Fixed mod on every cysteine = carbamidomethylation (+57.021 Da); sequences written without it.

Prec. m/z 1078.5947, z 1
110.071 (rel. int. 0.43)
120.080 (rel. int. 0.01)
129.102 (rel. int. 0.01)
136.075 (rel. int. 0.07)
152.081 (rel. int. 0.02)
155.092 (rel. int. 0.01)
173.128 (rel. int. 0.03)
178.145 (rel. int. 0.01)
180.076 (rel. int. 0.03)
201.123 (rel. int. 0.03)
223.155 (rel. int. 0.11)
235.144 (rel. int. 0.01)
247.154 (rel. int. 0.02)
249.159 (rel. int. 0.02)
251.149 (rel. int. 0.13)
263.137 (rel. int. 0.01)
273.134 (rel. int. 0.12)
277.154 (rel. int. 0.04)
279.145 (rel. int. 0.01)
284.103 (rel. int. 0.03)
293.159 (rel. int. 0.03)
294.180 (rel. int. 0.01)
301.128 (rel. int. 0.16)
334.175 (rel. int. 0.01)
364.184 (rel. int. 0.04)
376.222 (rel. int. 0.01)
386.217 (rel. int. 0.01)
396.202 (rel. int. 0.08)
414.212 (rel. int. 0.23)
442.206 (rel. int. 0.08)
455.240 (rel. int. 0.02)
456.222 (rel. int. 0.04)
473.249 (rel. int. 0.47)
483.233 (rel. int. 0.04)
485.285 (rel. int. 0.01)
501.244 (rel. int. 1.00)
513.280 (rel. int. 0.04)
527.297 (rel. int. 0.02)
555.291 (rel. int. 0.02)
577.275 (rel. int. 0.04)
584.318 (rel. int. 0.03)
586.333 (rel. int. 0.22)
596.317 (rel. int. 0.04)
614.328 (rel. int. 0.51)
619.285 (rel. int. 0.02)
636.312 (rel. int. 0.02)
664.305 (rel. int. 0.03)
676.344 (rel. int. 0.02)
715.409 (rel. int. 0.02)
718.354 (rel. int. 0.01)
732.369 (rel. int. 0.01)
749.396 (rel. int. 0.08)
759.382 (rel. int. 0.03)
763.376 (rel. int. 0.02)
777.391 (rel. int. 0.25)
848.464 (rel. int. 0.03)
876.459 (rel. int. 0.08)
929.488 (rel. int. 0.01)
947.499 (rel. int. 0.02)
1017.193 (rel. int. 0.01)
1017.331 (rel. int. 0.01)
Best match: SLYHIYVAL [confident]
Mods: none | Observed mass: 1077.587 Da | Residues whose order the peaks leave open: S1-L2
Marked peaks: b4 (501.244), b5 (614.328), a4 (473.249), H immonium (110.071), b6 (777.391), internal LYH (414.212), a5 (586.333), internal YH (301.128), internal HI (251.149), internal YH-CO (273.134), internal HI-CO (223.155), a6 (749.396), b7 (876.459), Y immonium (136.075), internal YHIY (577.275), b4-H2O (483.233), internal HIYV (513.280), b5-H2O (596.317), b3 (364.184), internal LY (277.154), b6-H2O (759.382), a7 (848.464), b2 (201.123), a2 (173.128), b8 (947.499), internal LY-CO (249.159), y6 (715.409), internal LYHI (527.297), internal IYV (376.222), internal YV (263.137), internal YV-CO (235.144), b8-H2O (929.488), internal YVA (334.175)

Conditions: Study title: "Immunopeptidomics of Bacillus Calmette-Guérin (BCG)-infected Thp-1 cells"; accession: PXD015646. A protease was not used on the sample before the peptides were measured. Measured on Orbitrap Fusion Lumos.